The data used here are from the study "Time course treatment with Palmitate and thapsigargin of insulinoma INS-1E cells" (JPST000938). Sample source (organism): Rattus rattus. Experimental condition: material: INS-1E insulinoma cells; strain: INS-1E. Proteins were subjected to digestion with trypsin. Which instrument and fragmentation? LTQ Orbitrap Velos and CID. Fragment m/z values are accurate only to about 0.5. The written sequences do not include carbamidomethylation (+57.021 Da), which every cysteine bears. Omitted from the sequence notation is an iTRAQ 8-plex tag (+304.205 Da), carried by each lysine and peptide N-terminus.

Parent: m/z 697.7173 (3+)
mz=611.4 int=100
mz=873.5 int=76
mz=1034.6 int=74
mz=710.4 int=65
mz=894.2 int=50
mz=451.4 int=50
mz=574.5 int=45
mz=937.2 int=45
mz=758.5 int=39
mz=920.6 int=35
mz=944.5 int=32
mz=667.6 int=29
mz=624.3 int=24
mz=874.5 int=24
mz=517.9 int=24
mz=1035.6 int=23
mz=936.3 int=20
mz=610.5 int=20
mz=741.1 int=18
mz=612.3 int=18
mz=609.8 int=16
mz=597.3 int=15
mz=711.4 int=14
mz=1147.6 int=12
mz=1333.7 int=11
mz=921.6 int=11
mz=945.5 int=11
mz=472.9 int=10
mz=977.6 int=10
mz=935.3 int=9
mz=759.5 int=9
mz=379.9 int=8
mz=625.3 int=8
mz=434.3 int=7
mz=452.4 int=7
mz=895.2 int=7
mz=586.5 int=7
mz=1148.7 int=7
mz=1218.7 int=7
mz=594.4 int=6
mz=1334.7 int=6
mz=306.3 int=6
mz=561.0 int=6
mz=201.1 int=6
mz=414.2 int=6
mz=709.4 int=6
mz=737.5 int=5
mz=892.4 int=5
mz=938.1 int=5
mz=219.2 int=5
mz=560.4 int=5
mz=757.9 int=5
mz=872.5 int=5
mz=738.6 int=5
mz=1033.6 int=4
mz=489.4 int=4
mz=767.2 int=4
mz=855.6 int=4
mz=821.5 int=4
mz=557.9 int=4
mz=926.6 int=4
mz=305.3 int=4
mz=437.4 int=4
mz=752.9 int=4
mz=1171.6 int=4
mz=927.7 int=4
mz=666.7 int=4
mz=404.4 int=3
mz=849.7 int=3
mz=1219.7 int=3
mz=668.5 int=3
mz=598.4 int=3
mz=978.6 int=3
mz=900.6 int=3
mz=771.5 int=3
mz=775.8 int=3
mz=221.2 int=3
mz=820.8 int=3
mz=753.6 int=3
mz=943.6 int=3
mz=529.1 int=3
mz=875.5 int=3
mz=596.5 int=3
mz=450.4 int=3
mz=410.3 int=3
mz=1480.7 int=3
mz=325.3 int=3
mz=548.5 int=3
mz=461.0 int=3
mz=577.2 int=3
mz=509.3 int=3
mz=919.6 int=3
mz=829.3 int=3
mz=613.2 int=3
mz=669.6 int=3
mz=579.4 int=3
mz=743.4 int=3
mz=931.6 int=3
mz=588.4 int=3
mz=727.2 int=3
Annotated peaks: {"379.9": "y3++", "451.4": "y1", "452.4": "y1 M+1", "472.9": "y5++", "489.4": "b6++", "517.9": "b7++", "557.9": "y7++", "574.5": "b8++", "579.4": "b2-H2O", "586.5": "y8++", "594.4": "y2-NH3", "597.3": "b2", "598.4": "b2 M+1", "609.8": "b9++", "611.4": "y2", "612.3": "y2 M+1", "667.6": "b10++", "710.4": "b3", "711.4": "b3 M+1", "741.1": "b11++", "758.5": "y3", "759.5": "y3 M+1", "873.5": "y4", "874.5": "y4 M+1", "920.6": "b5", "921.6": "b5 M+1", "944.5": "y5", "945.5": "y5 M+1", "977.6": "b6", "978.6": "b6 M+1", "1034.6": "b7", "1035.6": "b7 M+1", "1147.6": "b8", "1148.7": "b8 M+1", "1171.6": "y8", "1218.7": "b9", "1219.7": "b9 M+1", "1333.7": "b10", "1334.7": "b10 M+1"}
Assignment: EYLPIGGLADFCK 99%
Modified residues: only the fixed ones | Molecular formula: C82[13C]14H151N21[15N]2O26S | Calculated mass: 2090.1332 Da | Precursor error: -1.5 ppm | Matched intensity: 69% | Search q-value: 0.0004 | Neutral mass: 2090.130 Da